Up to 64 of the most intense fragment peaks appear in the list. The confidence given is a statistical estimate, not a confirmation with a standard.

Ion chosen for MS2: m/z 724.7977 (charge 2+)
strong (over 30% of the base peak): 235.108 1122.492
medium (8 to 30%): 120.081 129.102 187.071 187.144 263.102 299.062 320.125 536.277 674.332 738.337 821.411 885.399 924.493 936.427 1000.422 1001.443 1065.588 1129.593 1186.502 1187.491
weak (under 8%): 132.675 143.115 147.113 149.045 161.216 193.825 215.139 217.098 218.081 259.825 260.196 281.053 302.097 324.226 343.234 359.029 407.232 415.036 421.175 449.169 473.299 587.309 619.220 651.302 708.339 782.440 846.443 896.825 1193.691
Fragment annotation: y(1) +K at 147.113, y(2) +L at 260.196, y(3) +M(+15.99) at 407.232, y(4) +E at 536.277, y(5) +D at 651.302, y(6) +S at 738.337, y(7) +F at 885.399, y(8) +D at 1000.422, y(10) +GE at 1186.502, b(2) +N(+0.98)F at 263.102, b(3) +G at 320.125, b(4) +E at 449.169, y(1)-H2O at 129.102, y(3)-CH4SO at 343.234, y(6)-CH4SO at 674.332, y(7)-CH4SO at 821.411, y(8)-CH4SO at 936.427, y(10)-CH4SO at 1122.492, a(2) at 235.108, a(4) at 421.175, int(GE) at 187.071, int(GED) at 302.097, F immonium at 120.081
Call: N(+0.98)FGEDFSDEM(+15.99)LK - 0.98
Modified residues: deamidation on N1 and oxidation on M10; Chemical formula: C62H89N13O25S; Calculated monoisotopic mass: 1447.5813 Da; Share of listed intensity explained: 71%; Cleavages seen: 10 of 11; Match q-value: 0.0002; Residues whose order the peaks leave open: N1-F2

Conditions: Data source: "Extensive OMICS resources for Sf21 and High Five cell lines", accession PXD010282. Species listed for the study: Spodoptera frugiperda and Trichoplusia ni. The sample: strain: High Five; material: cells; extract: tryptic peptides, high pH reversed-phase prefractionated; method: MaxQuant Andromeda peak list, HCD FTMS. Peptides were produced with trypsin as the protease. Multiply charged fragments may be listed at their singly charged m/z, since the data were charge-deconvoluted.